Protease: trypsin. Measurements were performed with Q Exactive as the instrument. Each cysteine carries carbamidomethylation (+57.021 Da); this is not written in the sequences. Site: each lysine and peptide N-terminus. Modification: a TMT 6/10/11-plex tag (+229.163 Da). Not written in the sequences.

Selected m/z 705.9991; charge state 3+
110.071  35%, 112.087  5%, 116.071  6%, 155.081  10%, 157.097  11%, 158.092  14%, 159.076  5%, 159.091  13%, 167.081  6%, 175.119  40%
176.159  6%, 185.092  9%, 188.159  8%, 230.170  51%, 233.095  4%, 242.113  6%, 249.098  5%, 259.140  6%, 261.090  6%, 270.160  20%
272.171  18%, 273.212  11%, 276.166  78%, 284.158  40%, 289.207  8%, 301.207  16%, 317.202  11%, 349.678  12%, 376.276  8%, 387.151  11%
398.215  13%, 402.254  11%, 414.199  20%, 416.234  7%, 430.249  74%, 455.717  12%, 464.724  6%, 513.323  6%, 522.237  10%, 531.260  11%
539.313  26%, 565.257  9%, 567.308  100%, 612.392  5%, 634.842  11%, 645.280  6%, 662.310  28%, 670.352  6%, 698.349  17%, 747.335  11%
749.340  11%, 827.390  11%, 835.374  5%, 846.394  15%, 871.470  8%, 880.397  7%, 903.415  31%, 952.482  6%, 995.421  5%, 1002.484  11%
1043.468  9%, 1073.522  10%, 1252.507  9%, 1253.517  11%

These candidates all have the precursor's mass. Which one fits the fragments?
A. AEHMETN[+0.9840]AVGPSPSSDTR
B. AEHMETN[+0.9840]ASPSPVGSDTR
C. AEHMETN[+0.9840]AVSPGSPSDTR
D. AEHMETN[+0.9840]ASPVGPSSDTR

AEHMETN[+0.9840]AVGPSPSSDTR, labeled A.

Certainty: 99%
Peaks accounted for: 567.308 (b_3); 276.166 (y_2); 430.249 (b_2); 230.170 (intact tag); 284.158 (b_3^2); 175.119 (y_1); 110.071 (Imm-H); 903.415 (y_9); 662.310 (y_6); 539.313 (a_3); 414.199 (b_5^2); 698.349 (b_4); 301.207 (b_1); 846.394 (y_8); 158.092 (y_1-17); 455.717 (b_6-18^2); 349.678 (b_4^2); 749.340 (y_7); 827.390 (b_5); 402.254 (a_2); 1002.484 (y_10); 157.097 (VG internal); 273.212 (a_1); 387.151 (PSSD internal); 522.237 (b_7^2); 155.081 (GP internal); 1073.522 (y_11); 185.092 (PS internal); 1043.468 (b_7); 565.257 (y_5); 167.081 (PS-18 internal); 464.724 (b_6^2); 259.140 (y_2-17); 261.090 (ME internal); 670.352 (a_4); 645.280 (y_6-17); 242.113 (GPS internal); 112.087 (Imm-R-17); 233.095 (ME-28 internal)